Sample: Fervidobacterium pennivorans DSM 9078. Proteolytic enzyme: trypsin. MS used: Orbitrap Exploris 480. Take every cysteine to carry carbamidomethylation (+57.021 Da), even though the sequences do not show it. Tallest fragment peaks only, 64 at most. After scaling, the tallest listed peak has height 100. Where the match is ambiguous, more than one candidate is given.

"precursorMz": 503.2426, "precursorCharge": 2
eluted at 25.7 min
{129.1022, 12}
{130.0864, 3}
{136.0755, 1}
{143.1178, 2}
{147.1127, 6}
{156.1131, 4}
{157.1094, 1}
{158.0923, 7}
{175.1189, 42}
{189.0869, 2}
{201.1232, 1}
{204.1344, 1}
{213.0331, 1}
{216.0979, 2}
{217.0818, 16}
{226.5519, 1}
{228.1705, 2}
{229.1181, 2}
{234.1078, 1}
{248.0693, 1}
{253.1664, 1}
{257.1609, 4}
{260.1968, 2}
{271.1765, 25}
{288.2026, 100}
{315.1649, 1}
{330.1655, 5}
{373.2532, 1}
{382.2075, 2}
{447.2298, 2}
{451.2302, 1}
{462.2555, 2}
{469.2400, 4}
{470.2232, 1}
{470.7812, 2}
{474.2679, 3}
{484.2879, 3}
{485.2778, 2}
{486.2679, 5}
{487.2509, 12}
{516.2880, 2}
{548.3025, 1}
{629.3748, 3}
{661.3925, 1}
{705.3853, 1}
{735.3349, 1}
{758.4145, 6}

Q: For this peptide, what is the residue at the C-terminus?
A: R, that is, arginine.

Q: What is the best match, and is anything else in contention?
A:
- SCELNNIR (95%)

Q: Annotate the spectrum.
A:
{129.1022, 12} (unknown)
{130.0864, 3} (unknown)
{136.0755, 1} (unknown)
{143.1178, 2} (unknown)
{147.1127, 6} (unknown)
{156.1131, 4} (unknown)
{157.1094, 1} (y1-H2O)
{158.0923, 7} (y1-NH3)
{175.1189, 42} (y1)
{189.0869, 2} (unknown)
{201.1232, 1} (unknown)
{204.1344, 1} (unknown)
{213.0331, 1} (unknown)
{216.0979, 2} (unknown)
{217.0818, 16} (unknown)
{226.5519, 1} (unknown)
{228.1705, 2} (unknown)
{229.1181, 2} (unknown)
{234.1078, 1} (unknown)
{248.0693, 1} (b2)
{253.1664, 1} (unknown)
{257.1609, 4} (unknown)
{260.1968, 2} (unknown)
{271.1765, 25} (y2-NH3)
{288.2026, 100} (y2)
{315.1649, 1} (unknown)
{330.1655, 5} (unknown)
{373.2532, 1} (unknown)
{382.2075, 2} (unknown)
{447.2298, 2} (unknown)
{451.2302, 1} (unknown)
{462.2555, 2} (unknown)
{469.2400, 4} (unknown)
{470.2232, 1} (unknown)
{470.7812, 2} (unknown)
{474.2679, 3} (unknown)
{484.2879, 3} (unknown)
{485.2778, 2} (unknown)
{486.2679, 5} (unknown)
{487.2509, 12} (unknown)
{516.2880, 2} (y4)
{548.3025, 1} (unknown)
{629.3748, 3} (y5)
{661.3925, 1} (unknown)
{705.3853, 1} (unknown)
{735.3349, 1} (unknown)
{758.4145, 6} (y6)